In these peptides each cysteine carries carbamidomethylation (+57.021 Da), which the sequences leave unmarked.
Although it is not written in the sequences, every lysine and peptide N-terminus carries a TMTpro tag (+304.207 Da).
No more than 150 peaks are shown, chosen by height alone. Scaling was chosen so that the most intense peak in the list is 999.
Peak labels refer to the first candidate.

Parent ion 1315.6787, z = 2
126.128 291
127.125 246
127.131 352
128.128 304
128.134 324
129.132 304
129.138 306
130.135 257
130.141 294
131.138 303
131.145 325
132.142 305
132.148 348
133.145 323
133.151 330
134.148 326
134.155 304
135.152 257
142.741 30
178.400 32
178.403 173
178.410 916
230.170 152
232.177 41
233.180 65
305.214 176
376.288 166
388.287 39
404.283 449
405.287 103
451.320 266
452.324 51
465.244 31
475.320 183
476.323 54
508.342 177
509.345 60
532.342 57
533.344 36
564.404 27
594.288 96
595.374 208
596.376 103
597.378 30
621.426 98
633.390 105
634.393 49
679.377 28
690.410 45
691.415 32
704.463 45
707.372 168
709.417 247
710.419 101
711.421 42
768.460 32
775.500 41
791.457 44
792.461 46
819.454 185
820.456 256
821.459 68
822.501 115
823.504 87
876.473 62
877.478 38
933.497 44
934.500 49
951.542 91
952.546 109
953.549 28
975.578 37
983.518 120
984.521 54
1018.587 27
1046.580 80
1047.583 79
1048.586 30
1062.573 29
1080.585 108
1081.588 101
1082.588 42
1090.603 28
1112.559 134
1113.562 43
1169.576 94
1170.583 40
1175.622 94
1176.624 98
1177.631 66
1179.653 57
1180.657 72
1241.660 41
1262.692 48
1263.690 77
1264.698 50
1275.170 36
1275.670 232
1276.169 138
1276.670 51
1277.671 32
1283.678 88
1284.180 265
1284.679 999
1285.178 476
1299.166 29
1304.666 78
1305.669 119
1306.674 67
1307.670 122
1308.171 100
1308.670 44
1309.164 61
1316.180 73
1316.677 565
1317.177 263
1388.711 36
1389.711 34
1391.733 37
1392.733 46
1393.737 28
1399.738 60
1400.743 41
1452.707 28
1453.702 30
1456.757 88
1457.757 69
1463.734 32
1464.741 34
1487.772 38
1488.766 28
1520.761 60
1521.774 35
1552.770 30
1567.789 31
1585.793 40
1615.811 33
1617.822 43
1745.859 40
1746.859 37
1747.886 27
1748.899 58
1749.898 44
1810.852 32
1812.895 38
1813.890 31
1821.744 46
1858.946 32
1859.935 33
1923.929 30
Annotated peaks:
y1	451.320
y2	508.342
y3	595.374
y4	709.417
y5	822.501
y6	951.542
y7	1080.585
y8	1179.653
b1	404.283
b2	475.320
b3	532.342
b4	633.390
b5	690.410
b6	819.454
b7	876.473
b8	933.497
b9	1046.580
b10	1175.622
b11	1304.666
y7-18	1062.573
y9-64	1262.692
y10-64	1391.733
y15-17	1923.929
b14-64	1615.811
a1	376.288
a6	791.457
a9	1018.587
a11	1276.670
precursor-64(2+)	1283.678
tag ion	305.214
reporter	126.128
reporter	127.125
reporter	127.131
reporter	128.128
reporter	128.134
reporter	129.132
reporter	129.138
reporter	130.135
reporter	130.141
reporter	131.138
reporter	131.145
reporter	132.142
reporter	132.148
reporter	133.145
reporter	133.151
reporter	134.148
reporter	134.155
reporter	135.152
b1+i	405.287
y1+i	452.324
b2+i	476.323
y2+i	509.345
b3+i	533.344
y3+i	596.376
y3+2i	597.378
b4+i	634.393
b5+i	691.415
y4+i	710.419
y4+2i	711.421
y5+i	823.504
b7+i	877.478
b8+i	934.500
y6+i	952.546
y6+2i	953.549
b9+i	1047.583
b9+2i	1048.586
y7+i	1081.588
y7+2i	1082.588
b10+i	1176.624
b10+2i	1177.631
y8+i	1180.657
a11+i	1277.671
b11+i	1305.669
b11+2i	1306.674
y10-64+i	1392.733
y10-64+2i	1393.737
Putative peptide: VAGTGEGGLEEM(ox)VEELNSGK
Certainty: 99%
Mods: oxidation on M12
Formula: C98[13C]14H186N24[15N]4O41S
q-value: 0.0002
Taxon: Homo sapiens
Observed mass: 2629.343 Da
Residues the ladder does not order: none

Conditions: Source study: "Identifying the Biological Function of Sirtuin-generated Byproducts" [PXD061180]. Taxon: Homo sapiens. Sample conditions: strain: HCT116; material: cell lysate; extract: soluble fraction after 48-58 °C heat gradient; multiplexed treatments: water control, O-acetyl-ADP-ribose, ADP-ribose, nicotinamide, NAD, AMP (1 mM each). Peptides were generated by digestion with trypsin. Instrument used: Orbitrap Fusion Lumos. Fragmentation used: HCD.